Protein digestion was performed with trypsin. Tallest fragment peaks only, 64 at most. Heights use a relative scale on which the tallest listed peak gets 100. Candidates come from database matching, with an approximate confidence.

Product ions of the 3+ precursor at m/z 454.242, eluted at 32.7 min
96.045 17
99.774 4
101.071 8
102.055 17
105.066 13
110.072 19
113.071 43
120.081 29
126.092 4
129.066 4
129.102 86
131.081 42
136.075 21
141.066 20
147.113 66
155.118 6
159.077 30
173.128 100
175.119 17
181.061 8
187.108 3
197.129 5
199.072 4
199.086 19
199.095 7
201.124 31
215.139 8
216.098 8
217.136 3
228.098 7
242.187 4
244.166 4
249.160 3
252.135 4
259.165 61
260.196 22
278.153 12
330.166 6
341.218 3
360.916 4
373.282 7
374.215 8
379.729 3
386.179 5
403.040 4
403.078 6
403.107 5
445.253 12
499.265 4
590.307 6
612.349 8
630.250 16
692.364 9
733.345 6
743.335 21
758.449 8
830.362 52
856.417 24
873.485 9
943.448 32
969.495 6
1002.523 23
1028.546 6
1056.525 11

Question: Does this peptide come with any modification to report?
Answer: Modifications to report: none.

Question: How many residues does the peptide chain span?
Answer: Peptide length = 12 residues.

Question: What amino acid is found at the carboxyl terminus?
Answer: Lysine [K].

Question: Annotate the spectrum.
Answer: 102.055 imm(E); 129.102 y1-H2O; 131.081 a2; 141.066 b2-H2O; 147.113 y1; 159.077 b2; 228.098 b3-H2O; 242.187 y2-H2O; 260.196 y2; 330.166 internal SLE; 373.282 y3; 379.729 y6^2; 386.179 internal DNR; 499.265 internal NRDI; 758.449 y6; 873.485 y7; 1002.523 y8

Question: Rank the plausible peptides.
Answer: GTSLEDNRDILK
Certainty: very strong, 99%
Competing matches: none

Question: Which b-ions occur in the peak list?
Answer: b2.

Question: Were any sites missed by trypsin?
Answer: The number of missed sites is 1: after R8.